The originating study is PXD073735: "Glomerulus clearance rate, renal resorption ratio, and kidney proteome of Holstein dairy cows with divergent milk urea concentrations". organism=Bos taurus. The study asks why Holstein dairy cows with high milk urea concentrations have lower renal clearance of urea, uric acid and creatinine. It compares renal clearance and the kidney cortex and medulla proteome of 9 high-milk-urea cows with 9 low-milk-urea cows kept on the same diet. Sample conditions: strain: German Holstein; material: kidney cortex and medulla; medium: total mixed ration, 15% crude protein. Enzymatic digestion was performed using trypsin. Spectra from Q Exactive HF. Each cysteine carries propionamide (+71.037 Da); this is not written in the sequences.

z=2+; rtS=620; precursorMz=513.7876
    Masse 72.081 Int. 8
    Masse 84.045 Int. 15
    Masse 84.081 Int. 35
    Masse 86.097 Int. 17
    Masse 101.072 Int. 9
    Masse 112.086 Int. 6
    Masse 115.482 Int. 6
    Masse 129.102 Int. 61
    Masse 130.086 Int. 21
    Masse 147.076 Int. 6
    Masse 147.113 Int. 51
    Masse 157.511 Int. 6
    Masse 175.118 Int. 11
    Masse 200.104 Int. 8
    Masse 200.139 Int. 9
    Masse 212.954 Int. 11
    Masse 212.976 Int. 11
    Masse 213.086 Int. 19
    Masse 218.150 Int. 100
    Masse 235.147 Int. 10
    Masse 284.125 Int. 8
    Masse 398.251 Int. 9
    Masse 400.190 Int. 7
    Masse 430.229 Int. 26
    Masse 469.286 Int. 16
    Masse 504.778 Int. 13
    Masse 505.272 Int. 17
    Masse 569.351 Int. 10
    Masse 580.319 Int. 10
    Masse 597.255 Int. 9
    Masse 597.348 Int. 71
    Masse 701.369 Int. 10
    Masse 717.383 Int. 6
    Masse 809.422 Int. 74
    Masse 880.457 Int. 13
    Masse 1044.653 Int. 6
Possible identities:
#1 RAAVAQPDAK [0.99]
Modified residues: none; Matched intensity: 85%; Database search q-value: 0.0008; Observed mass: 1025.561 Da; Order not fixed by the main ion series: R1-V4, P7-D8
Interpreted peaks: 218.15: y2; 809.42: b8; 597.35: b6; 129.10: y1-H2O; 147.11: y1; 84.08: imm K-NH3; 430.23: y4; 130.09: y1-NH3; 213.09: int PD; 505.27: parent-NH3^2; 469.29: b5; 84.05: imm Q-NH3; 880.46: b9; 504.78: parent-H2O^2; 569.35: a6; 235.15: b5^2; 580.32: b6-NH3; 200.14: y2-H2O; 398.25: b4; 101.07: imm Q; 72.08: imm V; 284.13: int PDA; 200.10: int AQ; 112.09: imm R-NH3